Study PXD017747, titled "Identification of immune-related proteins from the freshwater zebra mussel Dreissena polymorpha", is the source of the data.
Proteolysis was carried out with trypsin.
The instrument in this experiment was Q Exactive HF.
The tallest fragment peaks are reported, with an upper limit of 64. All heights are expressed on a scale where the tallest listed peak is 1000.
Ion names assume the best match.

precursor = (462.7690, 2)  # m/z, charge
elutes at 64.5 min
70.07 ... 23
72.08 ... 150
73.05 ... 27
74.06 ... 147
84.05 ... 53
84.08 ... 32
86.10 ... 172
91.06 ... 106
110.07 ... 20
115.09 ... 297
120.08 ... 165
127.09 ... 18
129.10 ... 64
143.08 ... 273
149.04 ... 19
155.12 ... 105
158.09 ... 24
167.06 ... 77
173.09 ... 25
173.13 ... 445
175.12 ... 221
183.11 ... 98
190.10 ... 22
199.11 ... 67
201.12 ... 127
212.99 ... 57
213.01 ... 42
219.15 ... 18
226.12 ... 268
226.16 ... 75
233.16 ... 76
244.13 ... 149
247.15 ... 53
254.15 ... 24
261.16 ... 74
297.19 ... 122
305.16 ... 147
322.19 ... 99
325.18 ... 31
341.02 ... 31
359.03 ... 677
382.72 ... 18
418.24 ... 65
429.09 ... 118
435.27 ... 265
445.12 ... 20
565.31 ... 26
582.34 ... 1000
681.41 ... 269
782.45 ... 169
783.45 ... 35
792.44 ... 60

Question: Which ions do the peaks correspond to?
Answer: 582.34 is y4 | 173.13 is internal TV-CO | 115.09 is a2 | 143.08 is b2 | 681.41 is y5 | 226.12 is b3-H2O | 435.27 is y3 | 175.12 is y1 | 86.10 is imm. L/I | 782.45 is y6 | 120.08 is imm. F | 72.08 is imm. V | 244.13 is b3 | 305.16 is y2-NH3 | 74.06 is imm. T | 201.12 is internal TV | 322.19 is y2 | 183.11 is internal TV-H2O | 233.16 is internal FI-CO | 261.16 is internal FI | 418.24 is y3-NH3 | 247.15 is internal VF | 325.18 is b4-H2O | 565.31 is y4-NH3 | 173.09 is internal AT | 158.09 is y1-NH3 | 382.72 is y6-H2O^2 | 219.15 is internal VF-CO

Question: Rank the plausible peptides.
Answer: AATVFIFR, 0.99

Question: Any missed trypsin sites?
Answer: None were missed.

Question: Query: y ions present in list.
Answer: y1, y2, y3, y4, y5 and y6.

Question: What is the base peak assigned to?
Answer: The peak at m/z 582.34 is the ion y4, which here means the last 4 residues (FIFR), charge 1+.

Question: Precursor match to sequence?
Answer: The expected m/z is 462.7687, making the error +0.6 ppm.